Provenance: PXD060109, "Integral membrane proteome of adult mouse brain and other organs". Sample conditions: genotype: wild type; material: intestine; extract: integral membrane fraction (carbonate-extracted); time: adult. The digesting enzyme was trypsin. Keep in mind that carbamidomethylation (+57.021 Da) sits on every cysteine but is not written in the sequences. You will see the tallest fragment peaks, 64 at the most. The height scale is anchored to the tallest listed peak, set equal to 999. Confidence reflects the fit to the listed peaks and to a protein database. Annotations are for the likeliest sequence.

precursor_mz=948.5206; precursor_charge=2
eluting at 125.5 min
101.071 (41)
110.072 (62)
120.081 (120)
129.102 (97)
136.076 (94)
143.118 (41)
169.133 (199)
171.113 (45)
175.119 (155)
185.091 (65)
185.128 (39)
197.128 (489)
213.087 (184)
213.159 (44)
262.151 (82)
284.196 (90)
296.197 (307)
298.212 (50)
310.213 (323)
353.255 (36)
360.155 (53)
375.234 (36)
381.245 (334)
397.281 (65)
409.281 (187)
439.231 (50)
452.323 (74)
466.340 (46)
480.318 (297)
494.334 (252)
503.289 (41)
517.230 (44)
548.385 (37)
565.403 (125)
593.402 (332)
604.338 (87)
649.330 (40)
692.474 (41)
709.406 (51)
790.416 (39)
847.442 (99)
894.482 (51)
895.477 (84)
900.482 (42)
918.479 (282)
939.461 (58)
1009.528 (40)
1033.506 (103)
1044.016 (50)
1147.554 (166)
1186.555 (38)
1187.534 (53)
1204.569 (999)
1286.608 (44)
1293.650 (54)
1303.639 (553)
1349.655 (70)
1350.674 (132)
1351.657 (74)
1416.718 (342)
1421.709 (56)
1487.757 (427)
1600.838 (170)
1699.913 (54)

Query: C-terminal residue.
Arginine, R.

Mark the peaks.
Q immonium	101.071
a2	169.133
y1	175.119
internal IA	185.128
b2	197.128
internal VI	213.159
y2	262.151
internal VIA	284.196
b3	296.197
internal IAL	298.212
internal PVI	310.213
y3	375.234
internal VIAL	397.281
b4	409.281
a5	452.323
b5	480.318
internal PVIAL	494.334
y4	503.289
a6	565.403
b6	593.402
y5	604.338
b7	692.474
y6	790.416
y7	847.442
y8	918.479
y9	1033.506
y10	1147.554
y11-H2O	1186.555
y11-NH3	1187.534
y11	1204.569
y12-NH3	1286.608
y12	1303.639
y13	1416.718
y14	1487.757
y15	1600.838
y16	1699.913

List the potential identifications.
VPVIALVGNDAGWTQISR 99%

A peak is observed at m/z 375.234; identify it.
At m/z 375.234: y3, corresponding to the last 3 residues (ISR), charge 1+.

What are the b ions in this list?
b2, b3, b4, b5, b6 and b7.

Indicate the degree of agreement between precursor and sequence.
Theoretical m/z 948.5205; mass error +0.1 ppm.

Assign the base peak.
Peak at m/z 1204.569, assigned y11: the last 11 residues (GNDAGWTQISR), charge 1+.